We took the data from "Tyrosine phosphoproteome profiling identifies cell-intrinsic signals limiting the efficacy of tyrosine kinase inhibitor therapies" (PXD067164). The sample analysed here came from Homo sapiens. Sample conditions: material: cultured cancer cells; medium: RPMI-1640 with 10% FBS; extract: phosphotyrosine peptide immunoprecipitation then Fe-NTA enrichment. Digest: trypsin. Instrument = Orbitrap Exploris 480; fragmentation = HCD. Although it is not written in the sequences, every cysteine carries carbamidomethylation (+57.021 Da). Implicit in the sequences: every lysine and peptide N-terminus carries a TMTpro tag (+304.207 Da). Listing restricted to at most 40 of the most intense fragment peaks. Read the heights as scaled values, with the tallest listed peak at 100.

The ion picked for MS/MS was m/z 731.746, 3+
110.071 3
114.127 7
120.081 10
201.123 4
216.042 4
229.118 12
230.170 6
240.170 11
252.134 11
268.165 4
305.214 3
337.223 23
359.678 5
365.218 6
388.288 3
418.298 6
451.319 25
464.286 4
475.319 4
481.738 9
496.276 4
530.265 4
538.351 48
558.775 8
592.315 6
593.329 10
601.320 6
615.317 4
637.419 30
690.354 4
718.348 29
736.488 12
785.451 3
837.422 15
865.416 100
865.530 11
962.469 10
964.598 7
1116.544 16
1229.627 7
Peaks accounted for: 451.32: y(1) +K | 538.35: y(2) +S | 637.42: y(3) +V | 736.49: y(4) +V | 865.53: y(5) +E | 964.60: y(6) +V | 418.30: b(1) +I | 475.32: b(2) +G | 718.35: b(3) +Y(+79.97) | 865.42: b(4) +F | 962.47: b(5) +P | 1116.54: b(7) +PG | 1229.63: b(8) +I | 690.35: a(3) | 837.42: a(4) | 201.12: int(VE-CO) | 229.12: int(VE) | 252.13: int(PPG) | 268.17: int(PGI) | 365.22: int(PPGI) | 464.29: int(PPGIV) | 496.28: int(PGIVE) | 593.33: int(PPGIVE) | 120.08: F immonium | 216.04: Y(ph) immonium | 305.21: intact tag
Peptide matches: {"IGY(+79.97)FPPGIVEVVSK": 0.99}
Mods: phosphorylation on Y3
Calculated monoisotopic mass: 2192.2143 Da
Intensity explained: 80%
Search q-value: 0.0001
Protein match: Caskin-2 (CASKIN2, Q8WXE0)
Position in protein: 334-347
Neutral mass: 2192.216 Da